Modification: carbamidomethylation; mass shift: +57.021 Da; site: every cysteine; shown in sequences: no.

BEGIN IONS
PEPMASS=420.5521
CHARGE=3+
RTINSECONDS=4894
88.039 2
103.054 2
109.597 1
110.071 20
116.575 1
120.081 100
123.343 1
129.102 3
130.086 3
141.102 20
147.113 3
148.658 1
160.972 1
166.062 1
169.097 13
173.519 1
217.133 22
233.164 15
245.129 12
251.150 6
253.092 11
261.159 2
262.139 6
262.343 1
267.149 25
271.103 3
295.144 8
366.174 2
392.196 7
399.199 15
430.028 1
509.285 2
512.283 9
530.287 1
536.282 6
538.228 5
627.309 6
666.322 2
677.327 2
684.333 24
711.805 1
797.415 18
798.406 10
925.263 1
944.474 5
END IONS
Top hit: APFFLGDLHDK [0.99]
Modifications: none | Chemical formula: C60H86N14O16 | Theoretical neutral mass: 1258.6346 Da | Intensity explained: 90% | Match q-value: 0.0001 | Measured neutral mass: 1258.634 Da | Stretches of unproven order: A1-P2
Labelled peaks:
- 88.04: imm(D)
- 110.07: imm(H)
- 120.08: imm(F)
- 129.10: y1-H2O
- 130.09: y1-NH3
- 141.10: a2
- 147.11: y1
- 169.10: b2
- 217.13: int(PF-CO)
- 233.16: int(FL-CO)
- 245.13: int(PF)
- 251.15: int(LH)
- 253.09: int(HD)
- 261.16: int(FL)
- 262.14: y2
- 267.15: int(FF-CO)
- 295.14: int(FF)
- 366.17: int(DLH)
- 392.20: int(PFF)
- 399.20: y3
- 512.28: y4
- 627.31: y5
- 666.32: y6-H2O
- 677.33: int(PFFLGD)
- 684.33: y6
- 797.42: y7
- 944.47: y8

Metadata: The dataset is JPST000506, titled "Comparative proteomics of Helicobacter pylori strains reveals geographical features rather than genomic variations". The sample: organism: Helicobacter pylori. Digest: trypsin.